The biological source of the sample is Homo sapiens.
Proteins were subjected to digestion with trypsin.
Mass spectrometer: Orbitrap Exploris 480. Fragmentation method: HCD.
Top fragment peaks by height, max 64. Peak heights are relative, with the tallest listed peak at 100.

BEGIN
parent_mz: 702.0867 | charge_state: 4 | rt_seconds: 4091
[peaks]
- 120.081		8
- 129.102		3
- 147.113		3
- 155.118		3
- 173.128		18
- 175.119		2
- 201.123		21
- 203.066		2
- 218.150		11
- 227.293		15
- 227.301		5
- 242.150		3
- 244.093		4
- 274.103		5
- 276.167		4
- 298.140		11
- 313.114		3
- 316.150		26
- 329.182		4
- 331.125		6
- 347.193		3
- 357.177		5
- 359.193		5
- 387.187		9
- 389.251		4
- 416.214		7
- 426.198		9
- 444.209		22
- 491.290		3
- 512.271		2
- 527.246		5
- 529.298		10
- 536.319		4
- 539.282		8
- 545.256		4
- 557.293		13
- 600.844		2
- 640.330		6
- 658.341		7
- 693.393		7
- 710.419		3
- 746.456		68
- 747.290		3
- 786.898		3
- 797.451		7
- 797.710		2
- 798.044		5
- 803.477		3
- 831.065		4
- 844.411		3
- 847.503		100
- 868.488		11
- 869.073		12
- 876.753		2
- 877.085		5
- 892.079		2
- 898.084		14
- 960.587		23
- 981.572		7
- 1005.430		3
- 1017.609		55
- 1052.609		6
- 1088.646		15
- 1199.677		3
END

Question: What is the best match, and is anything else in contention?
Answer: LSDVDRDGM(ox)LDDEEFALASHLIEAK (confident, 99%)

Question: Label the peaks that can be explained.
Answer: {"y1 +K": 147.113, "y2 +A": 218.150, "y3 +E": 347.193, "y6 +HLI": 710.419, "y7 +S": 797.451, "y8 +A": 868.488, "y9 +L": 981.572, "y9++": 491.290, "y10 +A": 1052.609, "y11 +F": 1199.677, "y14++ +DEE": 786.898, "y15++ +D": 844.411, "y21+++": 797.710, "y23+++ +DV": 869.073, "y24+++ +S": 898.084, "b2 +LS": 201.123, "b3 +D": 316.150, "b9": 1005.430, "y1-H2O": 129.102, "y3-H2O": 329.182, "y6-NH3": 693.393, "b3-H2O": 298.140, "a2": 173.128, "Imm-F": 120.081, "y21+++ 13C": 798.044}
Probable second peptide in the scan: LSDAGITPLFLTR/2 at m/z 702.40, with y1 175.119, y2 276.167, b4 387.187, y3 389.251, b5 444.209, y4 536.319, b6 557.293, b7 658.341, y6 746.456, y7 847.503, y8 960.587, y9 1017.609, y10 1088.646